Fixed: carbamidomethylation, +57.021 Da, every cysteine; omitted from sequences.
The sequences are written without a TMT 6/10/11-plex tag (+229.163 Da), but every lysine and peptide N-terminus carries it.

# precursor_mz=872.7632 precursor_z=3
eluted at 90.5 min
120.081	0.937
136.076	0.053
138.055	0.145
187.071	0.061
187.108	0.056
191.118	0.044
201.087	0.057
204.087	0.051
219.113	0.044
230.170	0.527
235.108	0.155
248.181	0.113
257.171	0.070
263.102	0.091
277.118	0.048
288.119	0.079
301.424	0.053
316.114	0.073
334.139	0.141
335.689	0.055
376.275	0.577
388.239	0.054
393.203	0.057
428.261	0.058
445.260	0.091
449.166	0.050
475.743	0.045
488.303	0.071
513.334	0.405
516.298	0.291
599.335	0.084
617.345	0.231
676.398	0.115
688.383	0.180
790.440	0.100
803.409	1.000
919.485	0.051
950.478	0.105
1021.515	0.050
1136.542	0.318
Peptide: GTGATADFADVAEDFENYHK, probability 0.99
Elemental formula: C110[13C]8H172N26[15N]2O39
Calculated mass: 2615.2546 Da
Mass error: +5.0 ppm
From protein: Neuropilin and tolloid-like protein 1 (Neto1, Q8R4I7)
Protein positions: 400-419
Protein's organism: Mus musculus
Neutral mass: 2615.268 Da
Order not fixed by the main ion series: G1-T2, V11-F15
Assignments: 120.081 (immonium F); 136.076 (immonium Y); 187.071 (internal AD); 191.118 (internal FA-CO); 201.087 (internal AE); 219.113 (internal FA); 230.170 (whole tag); 235.108 (internal DF-CO); 257.171 (y2++); 263.102 (internal DF); 277.118 (internal FE); 288.119 (internal TAD); 316.114 (internal AED); 334.139 (internal ADF); 376.275 (y1); 388.239 (b2); 445.260 (b3); 449.166 (internal DFAD); 488.303 (a4); 513.334 (y2); 516.298 (b4); 599.335 (b5-H2O); 617.345 (b5); 676.398 (y3); 688.383 (b6); 790.440 (y4); 803.409 (b7); 919.485 (y5); 950.478 (b8); 1021.515 (b9); 1136.542 (b10)

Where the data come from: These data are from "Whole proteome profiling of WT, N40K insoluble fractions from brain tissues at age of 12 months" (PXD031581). Organism: Mus musculus. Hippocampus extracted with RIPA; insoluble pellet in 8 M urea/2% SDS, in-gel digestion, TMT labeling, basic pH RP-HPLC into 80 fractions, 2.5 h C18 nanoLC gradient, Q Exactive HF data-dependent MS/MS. The sample: run type: fraction series; material: hippocampus; time: 12 months of age; extract: RIPA-insoluble fraction (8 M urea, 2% SDS); tmt mix: wild type and N40K transgenic; fraction: 28. Protein cleavage by trypsin. The fragmentation method was HCD, and the measurements were made on Q Exactive HF.